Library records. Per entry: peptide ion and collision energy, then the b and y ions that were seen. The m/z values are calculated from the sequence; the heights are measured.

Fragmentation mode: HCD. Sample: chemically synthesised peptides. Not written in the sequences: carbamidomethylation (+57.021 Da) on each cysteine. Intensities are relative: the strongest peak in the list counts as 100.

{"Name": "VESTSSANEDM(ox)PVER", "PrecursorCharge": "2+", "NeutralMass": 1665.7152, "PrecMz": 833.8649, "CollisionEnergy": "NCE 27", "msms": [[175.119, 24, "y(1)"], [229.118, 71, "b(2)"], [304.162, 28, "y(2)"], [316.150, 27, "b(3)"], [417.198, 4, "b(4)"], [500.283, 100, "y(4)"], [504.230, 5, "b(5)"], [582.253, 6, "y(10)²⁺"], [591.262, 6, "b(6)"], [625.770, 12, "y(11)²⁺"], [647.318, 34, "y(5)"], [662.299, 7, "b(7)"], [676.293, 7, "y(12)²⁺"], [719.809, 25, "y(13)²⁺"], [762.345, 38, "y(6)"], [776.342, 5, "b(8)"], [784.331, 11, "y(14)²⁺"], [891.388, 38, "y(7)"], [905.385, 8, "b(9)"], [1005.431, 84, "y(8)"], [1020.412, 4, "b(10)"], [1076.468, 61, "y(9)"], [1163.500, 57, "y(10)"], [1167.447, 7, "b(11)"], [1250.532, 54, "y(11)"], [1351.579, 13, "y(12)"], [1438.611, 25, "y(13)"]]}

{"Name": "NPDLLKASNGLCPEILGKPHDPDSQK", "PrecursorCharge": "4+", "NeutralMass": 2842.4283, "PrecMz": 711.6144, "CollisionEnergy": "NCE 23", "msms": [[147.113, 3, "y(1)"], [212.103, 7, "b(2)"], [327.130, 2, "b(3)"], [362.203, 6, "y(3)"], [440.214, 7, "b(4)"], [462.215, 2, "y(8)²⁺"], [505.767, 2, "b(10)²⁺"], [520.939, 38, "y(14)³⁺"], [553.298, 10, "b(5)"], [554.773, 6, "y(10)²⁺"], [562.309, 8, "b(11)²⁺"], [574.282, 44, "y(15)³⁺"], [574.283, 44, "y(5)"], [611.315, 7, "y(11)²⁺"], [630.984, 1, "y(17)³⁺"], [642.324, 11, "b(12)²⁺"], [667.857, 7, "y(12)²⁺"], [668.998, 2, "y(18)³⁺"], [721.688, 2, "y(20)³⁺"], [732.378, 7, "y(13)²⁺"], [752.430, 2, "b(7)"], [755.372, 2, "b(14)²⁺"], [757.391, 3, "b(21)³⁺"], [764.386, 5, "y(21)³⁺"], [780.904, 100, "y(14)²⁺"], [802.081, 7, "y(22)³⁺"], [811.914, 2, "b(15)²⁺"], [826.369, 2, "y(7)"], [828.085, 2, "b(23)³⁺"], [839.462, 2, "b(8)"], [839.776, 3, "y(23)³⁺"], [857.095, 1, "b(24)³⁺"], [860.920, 27, "y(15)²⁺"], [868.456, 3, "b(16)²⁺"], [878.118, 6, "y(24)³⁺"], [910.469, 3, "y(25)³⁺"], [917.462, 3, "y(16)²⁺"], [923.422, 8, "y(8)"], [945.973, 2, "y(17)²⁺"], [953.505, 3, "b(9)"], [1009.541, 2, "b(19)²⁺"], [1010.527, 4, "b(10)"], [1108.538, 3, "y(10)"], [1123.611, 7, "b(11)"], [1283.641, 3, "b(12)"]]}

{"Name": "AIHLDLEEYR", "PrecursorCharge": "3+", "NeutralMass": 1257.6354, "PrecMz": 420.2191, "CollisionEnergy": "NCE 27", "msms": [[169.595, 1, "y(2)²⁺"], [175.119, 26, "y(1)"], [185.128, 2, "b(2)"], [275.653, 13, "b(5)²⁺"], [322.187, 21, "b(3)"], [332.195, 1, "b(6)²⁺"], [338.182, 67, "y(2)"], [355.179, 1, "y(5)²⁺"], [435.271, 9, "b(4)"], [467.225, 96, "y(3)"], [469.235, 3, "y(7)²⁺"], [537.764, 5, "y(8)²⁺"], [550.298, 100, "b(5)"], [594.306, 2, "y(9)²⁺"], [596.267, 41, "y(4)"], [663.382, 38, "b(6)"], [709.352, 4, "y(5)"], [792.425, 8, "b(7)"], [824.378, 1, "y(6)"], [921.468, 1, "b(8)"], [937.463, 2, "y(7)"]]}

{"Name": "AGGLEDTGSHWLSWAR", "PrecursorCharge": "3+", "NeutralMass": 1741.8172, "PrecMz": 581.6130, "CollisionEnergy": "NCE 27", "msms": [[129.066, 10, "b(2)"], [175.119, 2, "y(1)"], [186.087, 9, "b(3)"], [246.156, 2, "y(2)"], [299.171, 6, "b(4)"], [428.214, 2, "b(5)"], [432.235, 2, "y(3)"], [478.248, 4, "y(7)²⁺"], [519.267, 10, "y(4)"], [521.765, 2, "y(8)²⁺"], [550.275, 11, "y(9)²⁺"], [600.799, 27, "y(10)²⁺"], [632.352, 8, "y(5)"], [658.313, 50, "y(11)²⁺"], [722.834, 100, "y(12)²⁺"], [779.376, 15, "y(13)²⁺"], [807.887, 40, "y(14)²⁺"], [818.431, 10, "y(6)"], [836.397, 41, "y(15)²⁺"], [955.490, 4, "y(7)"], [1042.522, 2, "y(8)"], [1099.543, 2, "y(9)"], [1200.591, 1, "y(10)"], [1315.618, 1, "y(11)"]]}

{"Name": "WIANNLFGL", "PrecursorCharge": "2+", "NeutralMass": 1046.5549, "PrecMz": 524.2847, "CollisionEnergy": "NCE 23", "msms": [[132.102, 41, "y(1)"], [189.123, 100, "y(2)"], [336.192, 41, "y(3)"], [599.294, 33, "b(5)"], [712.378, 42, "b(6)"], [859.446, 21, "b(7)"], [916.468, 13, "b(8)"]]}

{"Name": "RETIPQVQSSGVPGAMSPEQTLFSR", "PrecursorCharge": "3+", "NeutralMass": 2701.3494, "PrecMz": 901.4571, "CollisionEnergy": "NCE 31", "msms": [[175.119, 10, "y(1)"], [262.151, 9, "y(2)"], [387.199, 5, "b(3)"], [409.219, 6, "y(3)"], [412.735, 11, "b(7)²⁺"], [476.764, 7, "b(8)²⁺"], [489.256, 6, "y(8)²⁺"], [500.283, 50, "b(4)"], [520.280, 9, "b(9)²⁺"], [662.322, 5, "y(12)²⁺"], [710.848, 32, "y(13)²⁺"], [725.394, 27, "b(6)"], [751.410, 12, "y(6)"], [824.462, 24, "b(7)"], [880.452, 9, "y(7)"], [952.521, 12, "b(8)"], [977.505, 54, "y(8)"], [1039.553, 6, "b(9)"], [1064.537, 34, "y(9)"], [1183.607, 35, "b(11)"], [1195.578, 21, "y(10)"], [1266.615, 6, "y(11)"], [1282.675, 43, "b(12)"], [1323.636, 11, "y(12)"], [1420.689, 100, "y(13)"], [1576.779, 4, "y(15)"]]}

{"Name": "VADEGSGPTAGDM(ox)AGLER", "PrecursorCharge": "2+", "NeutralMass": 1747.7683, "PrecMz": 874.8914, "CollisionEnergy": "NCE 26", "msms": [[171.113, 5, "b(2)"], [175.119, 12, "y(1)"], [286.140, 16, "b(3)"], [304.162, 13, "y(2)"], [415.182, 15, "b(4)"], [417.246, 5, "y(3)"], [472.204, 11, "b(5)"], [474.267, 18, "y(4)"], [545.304, 11, "y(5)"], [559.236, 18, "b(6)"], [567.266, 12, "y(11)²⁺"], [595.777, 11, "y(12)²⁺"], [616.257, 21, "b(7)"], [639.293, 7, "y(13)²⁺"], [667.804, 20, "y(14)²⁺"], [692.340, 14, "y(6)"], [713.310, 2, "b(8)"], [732.325, 20, "y(15)²⁺"], [789.839, 28, "y(16)²⁺"], [807.367, 11, "y(7)"], [814.358, 10, "b(9)"], [825.357, 13, "y(17)²⁺"], [864.388, 100, "y(8)"], [885.395, 24, "b(10)"], [935.425, 37, "y(9)"], [942.416, 3, "b(11)"], [1036.473, 7, "y(10)"], [1057.443, 5, "b(12)"], [1133.526, 68, "y(11)"], [1190.547, 64, "y(12)"], [1204.479, 3, "b(13)"], [1275.516, 4, "b(14)"], [1277.579, 24, "y(13)"], [1334.600, 29, "y(14)"], [1445.621, 2, "b(16)"], [1463.643, 3, "y(15)"], [1574.664, 2, "b(17)"], [1578.670, 2, "y(16)"]]}

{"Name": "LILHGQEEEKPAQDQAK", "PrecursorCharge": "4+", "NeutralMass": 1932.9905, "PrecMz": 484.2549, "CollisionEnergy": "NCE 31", "msms": [[147.113, 14, "y(1)"], [218.150, 8, "y(2)"], [227.175, 18, "b(2)"], [346.208, 7, "y(3)"], [379.196, 36, "y(7)²⁺"], [443.243, 7, "y(8)²⁺"], [461.235, 7, "y(4)"], [507.764, 6, "y(9)²⁺"], [532.253, 83, "y(14)³⁺"], [569.948, 100, "y(15)³⁺"], [572.286, 7, "y(10)²⁺"], [589.294, 7, "y(5)"], [607.643, 60, "y(16)³⁺"], [636.807, 11, "y(11)²⁺"], [660.331, 8, "y(6)"], [700.836, 3, "y(12)²⁺"], [729.347, 58, "y(13)²⁺"], [757.384, 69, "y(7)"], [797.876, 21, "y(14)²⁺"]]}

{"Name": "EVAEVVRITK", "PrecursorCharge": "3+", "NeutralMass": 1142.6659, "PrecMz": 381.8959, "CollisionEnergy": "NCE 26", "msms": [[147.113, 7, "y(1)"], [229.118, 3, "b(2)"], [248.160, 4, "y(2)"], [259.176, 2, "y(4)²⁺"], [300.155, 3, "b(3)"], [308.711, 8, "y(5)²⁺"], [358.245, 42, "y(6)²⁺"], [361.245, 1, "y(3)"], [422.766, 32, "y(7)²⁺"], [458.285, 100, "y(8)²⁺"], [507.819, 3, "y(9)²⁺"], [517.346, 6, "y(4)"], [616.414, 17, "y(5)"], [715.482, 22, "y(6)"], [844.525, 3, "y(7)"], [915.562, 1, "y(8)"]]}

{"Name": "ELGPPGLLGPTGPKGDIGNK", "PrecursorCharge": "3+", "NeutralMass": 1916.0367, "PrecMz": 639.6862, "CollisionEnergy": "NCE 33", "msms": [[131.081, 1, "y(2)²⁺"], [147.113, 11, "y(1)"], [243.134, 9, "b(2)"], [261.156, 7, "y(2)"], [300.155, 3, "b(3)"], [318.177, 11, "y(3)"], [397.208, 1, "b(4)"], [414.732, 2, "y(8)²⁺"], [431.261, 30, "y(4)"], [443.243, 2, "y(9)²⁺"], [494.261, 1, "b(5)"], [542.293, 11, "y(11)²⁺"], [546.288, 2, "y(5)"], [570.804, 37, "y(12)²⁺"], [603.310, 7, "y(6)"], [627.346, 33, "y(13)²⁺"], [664.366, 1, "b(7)"], [683.888, 8, "y(14)²⁺"], [712.399, 23, "y(15)²⁺"], [731.405, 1, "y(7)"], [760.925, 100, "y(16)²⁺"], [809.452, 16, "y(17)²⁺"], [828.457, 6, "y(8)"], [828.951, 2, "b(18)²⁺"], [837.962, 18, "y(18)²⁺"], [885.479, 5, "y(9)"], [986.527, 2, "y(10)"], [1083.579, 10, "y(11)"], [1140.601, 18, "y(12)"], [1253.685, 5, "y(13)"], [1423.790, 1, "y(15)"], [1520.843, 4, "y(16)"]]}

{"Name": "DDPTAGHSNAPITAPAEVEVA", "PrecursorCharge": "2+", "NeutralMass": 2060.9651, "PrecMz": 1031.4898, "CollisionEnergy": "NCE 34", "msms": [[189.123, 24, "y(2)"], [231.061, 3, "b(2)"], [318.166, 5, "y(3)"], [328.114, 2, "b(3)"], [532.226, 16, "b(11)²⁺"], [588.768, 6, "b(12)²⁺"], [674.810, 15, "b(14)²⁺"], [694.279, 28, "b(7)"], [714.367, 33, "y(7)"], [723.336, 8, "b(15)²⁺"], [781.311, 21, "b(8)"], [785.404, 3, "y(8)"], [823.376, 6, "b(17)²⁺"], [895.354, 22, "b(9)"], [966.391, 100, "b(10)"], [1063.444, 4, "b(11)"], [1176.528, 26, "b(12)"], [1277.576, 12, "b(13)"], [1348.613, 37, "b(14)"]]}

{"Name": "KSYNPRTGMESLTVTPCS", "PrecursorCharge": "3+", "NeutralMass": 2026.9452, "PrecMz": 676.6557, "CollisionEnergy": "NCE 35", "msms": [[106.050, 13, "y(1)"], [216.134, 6, "b(2)"], [266.081, 47, "y(2)"], [363.133, 100, "y(3)"], [464.181, 10, "y(4)"], [582.777, 7, "b(10)²⁺"], [626.293, 22, "b(11)²⁺"], [682.835, 17, "b(12)²⁺"], [733.359, 28, "b(13)²⁺"], [782.893, 11, "b(14)²⁺"], [833.417, 10, "b(15)²⁺"]]}

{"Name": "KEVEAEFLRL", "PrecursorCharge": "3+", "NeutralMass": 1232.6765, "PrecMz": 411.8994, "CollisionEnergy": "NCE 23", "msms": [[132.102, 30, "y(1)"], [274.681, 15, "y(4)²⁺"], [288.203, 17, "y(2)"], [357.213, 15, "b(3)"], [401.287, 55, "y(3)"], [486.256, 35, "b(4)"], [548.355, 100, "y(4)"], [557.293, 51, "b(5)"], [677.398, 26, "y(5)"], [686.336, 32, "b(6)"]]}